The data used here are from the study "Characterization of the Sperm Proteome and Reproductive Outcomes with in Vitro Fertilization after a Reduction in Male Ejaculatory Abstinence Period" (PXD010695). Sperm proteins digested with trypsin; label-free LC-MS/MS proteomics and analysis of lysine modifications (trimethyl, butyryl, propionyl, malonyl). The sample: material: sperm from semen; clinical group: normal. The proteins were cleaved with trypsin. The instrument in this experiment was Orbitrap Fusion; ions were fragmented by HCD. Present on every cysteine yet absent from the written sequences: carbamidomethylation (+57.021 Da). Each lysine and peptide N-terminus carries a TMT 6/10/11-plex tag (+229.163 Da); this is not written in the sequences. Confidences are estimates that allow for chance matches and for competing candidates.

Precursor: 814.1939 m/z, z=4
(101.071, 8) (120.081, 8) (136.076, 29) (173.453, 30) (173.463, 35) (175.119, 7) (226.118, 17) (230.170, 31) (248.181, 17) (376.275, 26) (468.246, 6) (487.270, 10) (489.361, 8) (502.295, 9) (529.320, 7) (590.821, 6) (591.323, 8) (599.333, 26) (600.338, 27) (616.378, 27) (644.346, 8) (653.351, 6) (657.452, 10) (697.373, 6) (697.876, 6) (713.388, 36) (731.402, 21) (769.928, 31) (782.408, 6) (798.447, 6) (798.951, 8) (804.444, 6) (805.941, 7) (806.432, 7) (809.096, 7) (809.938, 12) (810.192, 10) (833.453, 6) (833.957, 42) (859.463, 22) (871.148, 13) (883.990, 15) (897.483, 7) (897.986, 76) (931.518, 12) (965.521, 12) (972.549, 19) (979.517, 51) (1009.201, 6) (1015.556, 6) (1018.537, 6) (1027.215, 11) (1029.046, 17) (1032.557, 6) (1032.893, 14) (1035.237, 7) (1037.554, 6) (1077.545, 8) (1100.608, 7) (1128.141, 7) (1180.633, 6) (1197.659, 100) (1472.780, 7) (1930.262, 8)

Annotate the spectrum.
y1 +R 175.119, y5 616.378, y6 +N(+0.98) 731.402, y7 +Q 859.463, y8 +L 972.549, y9 +Q 1100.608, y10 +P 1197.659, y10++ 599.333, b2 +EQ 487.270, b6++ 600.338, b8++ +PE 713.388, b9++ +L 769.928, b10++ +Q 833.957, b11++ +Q 897.986, b12++ +Y 979.517, b13++ +V 1029.046, y10-NH3 1180.633, y10-NH3++ 590.821, parent-NH3++++ 809.938, QP internal 226.118, PELQ internal 468.246, immonium Q 101.071, immonium Y 136.076, cleaved tag 230.170, y10-NH3++ isotope 591.323, parent-NH3++++ isotope 810.192

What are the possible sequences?
EQPEKEPELQQYVPQLQN(+0.98)NTILR (confidence 0.98)

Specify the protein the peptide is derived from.
Eukaryotic translation initiation factor 3 subunit A (EIF3A, Q14152), residues 416 to 438.

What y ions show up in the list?
y1, y5, y6, y7, y8, y9 and y10.

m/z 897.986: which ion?
That's b11++ at m/z 897.986, in other words the first 11 residues (EQPEKEPELQQ), charge 2+.